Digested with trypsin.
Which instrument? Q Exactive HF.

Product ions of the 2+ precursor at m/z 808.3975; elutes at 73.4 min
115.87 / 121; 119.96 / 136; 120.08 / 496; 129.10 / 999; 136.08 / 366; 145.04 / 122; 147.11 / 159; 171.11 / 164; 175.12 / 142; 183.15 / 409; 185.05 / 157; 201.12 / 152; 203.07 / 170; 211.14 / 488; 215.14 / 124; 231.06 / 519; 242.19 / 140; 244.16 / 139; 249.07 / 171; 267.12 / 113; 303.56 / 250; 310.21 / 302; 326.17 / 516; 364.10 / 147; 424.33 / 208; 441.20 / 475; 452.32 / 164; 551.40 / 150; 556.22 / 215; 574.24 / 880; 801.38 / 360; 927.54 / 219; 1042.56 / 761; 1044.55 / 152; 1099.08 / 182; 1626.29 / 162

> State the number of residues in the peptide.
It has 15 residues.

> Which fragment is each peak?
249.07 y2 +DD, 364.10 y3 +D, 574.24 y5 +PL, 242.19 b2 +KI, 452.32 b4 +PI, 551.40 b5 +V, 927.54 b9, 1042.56 b10 +D, 231.06 y2-H2O, 556.22 y5-H2O, 424.33 a4, 310.21 int PIV, 326.17 int DPL, 441.20 int DPLD

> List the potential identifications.
KIPIVSSMADPLDDD - confident

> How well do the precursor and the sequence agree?
Theory gives m/z 808.3978; the error is then -0.4 ppm.

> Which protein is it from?
Na(+)/H(+) exchange regulatory cofactor NHE-RF3 (PDZK1, Q3T0X8), residues 466 to 480.

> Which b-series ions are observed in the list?
b2, b4, b5, b9 and b10.